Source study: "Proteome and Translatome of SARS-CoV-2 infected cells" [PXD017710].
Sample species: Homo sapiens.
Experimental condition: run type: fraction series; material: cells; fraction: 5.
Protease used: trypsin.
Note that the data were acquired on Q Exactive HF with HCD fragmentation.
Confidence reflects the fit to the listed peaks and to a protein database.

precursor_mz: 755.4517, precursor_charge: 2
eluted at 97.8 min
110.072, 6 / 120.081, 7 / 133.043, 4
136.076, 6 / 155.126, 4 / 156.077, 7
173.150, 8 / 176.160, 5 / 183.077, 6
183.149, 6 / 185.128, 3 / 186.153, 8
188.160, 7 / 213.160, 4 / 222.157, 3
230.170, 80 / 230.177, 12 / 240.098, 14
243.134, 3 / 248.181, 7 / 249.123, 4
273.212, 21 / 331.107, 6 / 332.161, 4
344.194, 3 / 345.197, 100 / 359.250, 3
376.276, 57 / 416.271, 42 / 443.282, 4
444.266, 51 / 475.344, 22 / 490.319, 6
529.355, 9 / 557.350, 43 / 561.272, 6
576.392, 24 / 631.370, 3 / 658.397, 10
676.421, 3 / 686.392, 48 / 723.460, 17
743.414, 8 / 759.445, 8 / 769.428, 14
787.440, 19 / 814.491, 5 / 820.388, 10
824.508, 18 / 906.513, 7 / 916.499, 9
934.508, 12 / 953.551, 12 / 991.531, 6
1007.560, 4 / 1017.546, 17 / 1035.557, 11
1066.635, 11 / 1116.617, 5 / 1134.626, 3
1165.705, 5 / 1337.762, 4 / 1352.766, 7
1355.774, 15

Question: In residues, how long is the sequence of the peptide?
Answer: Number of residues: 9.

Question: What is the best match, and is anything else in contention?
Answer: [+229.1629]-DVLETFTVK[+229.1629], secure

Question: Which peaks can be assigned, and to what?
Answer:
  376.276 y1
  475.344 y2
  576.392 y3
  723.460 y4
  824.508 y5
  953.551 y6
  1066.635 y7
  1165.705 y8
  345.197 b1
  444.266 b2
  557.350 b3
  686.392 b4
  787.440 b5
  934.508 b6
  1035.557 b7
  1134.626 b8
  359.250 y1-NH3
  769.428 b5-H2O
  916.499 b6-H2O
  1017.546 b7-H2O
  1116.617 b8-H2O
  416.271 a2
  529.355 a3
  658.397 a4
  759.445 a5
  906.513 a6
  1007.560 a7
  213.160 internal-VL
  243.134 internal-LE
  249.123 internal-TF
  120.081 Imm-F
  230.170 intact tag

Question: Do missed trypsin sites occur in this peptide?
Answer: None present.